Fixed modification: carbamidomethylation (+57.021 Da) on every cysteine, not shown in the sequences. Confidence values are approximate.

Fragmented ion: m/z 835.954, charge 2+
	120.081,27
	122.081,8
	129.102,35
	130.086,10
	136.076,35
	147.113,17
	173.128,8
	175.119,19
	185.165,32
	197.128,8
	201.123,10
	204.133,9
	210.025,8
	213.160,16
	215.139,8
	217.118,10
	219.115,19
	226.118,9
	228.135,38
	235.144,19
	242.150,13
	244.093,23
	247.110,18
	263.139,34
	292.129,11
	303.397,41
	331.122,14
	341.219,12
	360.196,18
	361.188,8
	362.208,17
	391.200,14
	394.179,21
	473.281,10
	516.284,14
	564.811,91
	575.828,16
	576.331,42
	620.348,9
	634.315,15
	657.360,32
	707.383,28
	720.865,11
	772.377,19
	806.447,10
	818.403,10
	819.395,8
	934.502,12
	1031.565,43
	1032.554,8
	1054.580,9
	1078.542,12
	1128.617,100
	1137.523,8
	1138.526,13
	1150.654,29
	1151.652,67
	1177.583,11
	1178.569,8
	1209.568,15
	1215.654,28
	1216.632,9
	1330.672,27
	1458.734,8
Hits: {"VIQDSPPQVSFIGQR": "90%"}
Elemental formula: C74H119N21O23
Theoretical neutral mass: 1669.8788 Da
Intensity explained: 40%
Protein: Fascin (FSCN1, A0A2B4RKU0)
Location: 247-261
Observed mass: 1669.893 Da
Cleavage: one end was not made by the enzyme
Stretches of unproven order: V1-I2, G13-Q14
Peak labels:
y10 1128.617
y10(2+) 564.811
y9 1031.565
a2 185.165
y11 1215.654
y6 707.383
immonium F 120.081
y12 1330.672
y1 175.119
y3 360.196
b2 213.160
y9(2+) 516.284
internal QDS 331.122
b3 341.219
y8 934.502
y13-H2O(2+) 720.865
y7 806.447
y4 473.281
y5 620.348
y13 1458.734

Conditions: Enzyme: trypsin. Tandem mass spectra were obtained by HCD.